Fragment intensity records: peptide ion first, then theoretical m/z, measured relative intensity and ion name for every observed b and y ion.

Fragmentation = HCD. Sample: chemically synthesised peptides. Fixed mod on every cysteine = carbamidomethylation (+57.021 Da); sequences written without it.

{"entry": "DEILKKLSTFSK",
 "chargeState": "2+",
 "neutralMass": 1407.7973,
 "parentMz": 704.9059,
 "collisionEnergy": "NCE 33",
 "MZ": [147.113, 234.145, 245.077, 358.161, 381.213, 469.787, 471.245, 482.261, 526.329, 569.293, 582.871, 631.853, 647.392, 682.377, 727.435, 810.472, 840.519, 927.551, 938.567, 1028.599, 1051.651, 1164.735, 1175.667, 1262.699],
 "relInt": [34, 39, 100, 63, 13, 8, 10, 9, 21, 22, 24, 3, 15, 28, 5, 44, 7, 2, 34, 2, 20, 4, 2, 2],
 "label": ["y1", "y2", "b2", "b3", "y3", "y8 2+", "b4", "y4", "y9 2+", "y5", "y10 2+", "b11 2+", "y11 2+", "y6", "b6", "y7", "b7", "b8", "y8", "b9", "y9", "y10", "b10", "b11"]}

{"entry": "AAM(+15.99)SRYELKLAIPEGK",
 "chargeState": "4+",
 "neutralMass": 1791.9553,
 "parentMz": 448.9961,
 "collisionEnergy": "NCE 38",
 "MZ": [143.081, 147.113, 204.134, 215.618, 272.160, 290.117, 333.177, 428.269, 430.230, 533.771, 543.314, 590.313, 614.351, 625.832, 727.435, 825.356, 855.530, 861.466, 938.440, 1066.535],
 "relInt": [11, 12, 56, 12, 1, 1, 14, 1, 100, 2, 10, 6, 9, 2, 7, 6, 1, 1, 5, 1],
 "label": ["b2", "y1", "y2", "y4 2+", "y5 2+", "b3", "y3", "y8 2+", "y4", "b9 2+", "y5", "b10 2+", "y6", "b11 2+", "y7", "b7", "y8", "y15 2+", "b8", "b9"]}

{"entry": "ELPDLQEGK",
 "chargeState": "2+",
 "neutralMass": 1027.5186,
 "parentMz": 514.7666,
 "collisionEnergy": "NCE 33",
 "MZ": [147.113, 204.134, 243.134, 333.177, 393.703, 461.235, 574.320, 689.346, 786.399],
 "relInt": [12, 9, 8, 5, 100, 6, 16, 25, 60],
 "label": ["y1", "y2", "b2", "y3", "y7 2+", "y4", "y5", "y6", "y7"]}

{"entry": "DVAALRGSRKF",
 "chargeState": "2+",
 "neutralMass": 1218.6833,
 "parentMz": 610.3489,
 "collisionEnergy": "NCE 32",
 "MZ": [166.086, 215.103, 286.140, 294.181, 357.177, 463.762, 527.809, 537.314, 552.835, 594.336, 626.362],
 "relInt": [11, 19, 19, 8, 7, 19, 100, 28, 86, 12, 8],
 "label": ["y1", "b2", "b3", "y2", "b4", "b9 2+", "b10 2+", "y4", "y10 2+", "y5", "b6"]}